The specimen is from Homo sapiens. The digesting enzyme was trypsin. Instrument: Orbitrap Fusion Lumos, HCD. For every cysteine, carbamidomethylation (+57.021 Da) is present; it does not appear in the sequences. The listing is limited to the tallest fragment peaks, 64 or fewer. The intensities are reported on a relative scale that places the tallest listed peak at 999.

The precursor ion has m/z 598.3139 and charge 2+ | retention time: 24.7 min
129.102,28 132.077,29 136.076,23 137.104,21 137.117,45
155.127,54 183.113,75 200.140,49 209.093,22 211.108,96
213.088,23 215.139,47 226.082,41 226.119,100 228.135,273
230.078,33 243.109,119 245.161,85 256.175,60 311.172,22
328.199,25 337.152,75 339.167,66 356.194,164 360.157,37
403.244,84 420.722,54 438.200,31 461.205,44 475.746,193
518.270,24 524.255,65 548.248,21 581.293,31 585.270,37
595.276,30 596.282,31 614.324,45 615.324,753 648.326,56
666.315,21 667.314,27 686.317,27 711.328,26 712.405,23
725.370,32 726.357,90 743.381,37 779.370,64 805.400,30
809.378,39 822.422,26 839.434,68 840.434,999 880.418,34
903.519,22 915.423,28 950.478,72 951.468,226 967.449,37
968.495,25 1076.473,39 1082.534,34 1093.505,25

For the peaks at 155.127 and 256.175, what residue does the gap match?
Subtraction gives 101.048, which matches the residue mass of threonine (T) (101.048).

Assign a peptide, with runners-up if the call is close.
LNQPQPDFTK[+8.0142] 0.99

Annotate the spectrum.
m/z 155.127: y1
m/z 256.175: y2
m/z 403.244: y3
m/z 518.270: y4
m/z 615.324: y5
m/z 743.381: y6
m/z 840.434: y7
m/z 420.722: y7²⁺
m/z 968.495: y8
m/z 1082.534: y9
m/z 228.135: b2
m/z 356.194: b3
m/z 137.117: y1-H2O
m/z 725.370: y6-H2O
m/z 726.357: y6-NH3
m/z 822.422: y7-H2O
m/z 950.478: y8-H2O
m/z 951.468: y8-NH3
m/z 475.746: y8-H2O²⁺
m/z 211.108: b2-NH3
m/z 339.167: b3-NH3
m/z 200.140: a2
m/z 328.199: a3
m/z 213.088: PD internal
m/z 226.119: QP internal
m/z 243.109: NQ internal
m/z 360.157: PDF internal
m/z 438.200: PQPD internal
m/z 461.205: PDFT internal
m/z 585.270: PQPDF internal
m/z 686.317: PQPDFT internal

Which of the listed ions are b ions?
b2 and b3.

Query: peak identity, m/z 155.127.
m/z 155.127 is due to y1, that is, the last residue (K), charge 1+.